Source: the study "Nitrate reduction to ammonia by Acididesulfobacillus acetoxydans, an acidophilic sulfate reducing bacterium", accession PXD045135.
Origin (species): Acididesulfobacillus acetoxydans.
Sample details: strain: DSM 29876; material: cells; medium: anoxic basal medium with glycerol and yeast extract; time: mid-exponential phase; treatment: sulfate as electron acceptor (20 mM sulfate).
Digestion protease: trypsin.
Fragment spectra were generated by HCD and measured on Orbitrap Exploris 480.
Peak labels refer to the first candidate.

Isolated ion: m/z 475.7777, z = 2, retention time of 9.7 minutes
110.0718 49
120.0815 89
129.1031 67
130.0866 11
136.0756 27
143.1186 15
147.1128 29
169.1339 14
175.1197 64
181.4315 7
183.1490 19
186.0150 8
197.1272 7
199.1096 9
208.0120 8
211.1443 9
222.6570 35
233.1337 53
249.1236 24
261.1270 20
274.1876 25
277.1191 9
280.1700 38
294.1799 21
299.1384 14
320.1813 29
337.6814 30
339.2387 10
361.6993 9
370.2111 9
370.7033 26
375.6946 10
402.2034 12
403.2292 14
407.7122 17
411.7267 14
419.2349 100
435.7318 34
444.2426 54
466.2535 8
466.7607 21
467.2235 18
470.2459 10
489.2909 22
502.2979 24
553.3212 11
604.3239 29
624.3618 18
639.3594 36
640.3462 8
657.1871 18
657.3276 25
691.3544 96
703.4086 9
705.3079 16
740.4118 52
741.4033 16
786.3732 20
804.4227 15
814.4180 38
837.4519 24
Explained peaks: 175.1197 (y1); 274.1876 (y2); 403.2292 (y3); 502.2979 (y4); 639.3594 (y5); 320.1813 (y5^2); 740.4118 (y6); 370.7033 (y6^2); 837.4519 (y7); 419.2349 (y7^2); 211.1443 (b2); 361.6993 (y6-H2O^2); 294.1799 (b3-H2O); 183.1490 (a2); 466.7607 (p-H2O^2); 467.2235 (int(THVE)); 110.0718 (immonium H)
Proposed peptide: LPTHVEVR
Chance of being right: 0.99
Chemical formula: C42H71N13O12 | Mass error: +6.7 ppm | Intensity explained: 34% | Bonds covered: 7 of 7 | Protein: mRNA interferase (DEACI_1349, A0A8S0XB30) | Residues: 57-64 | Protein's organism: Acididesulfobacillus acetoxydans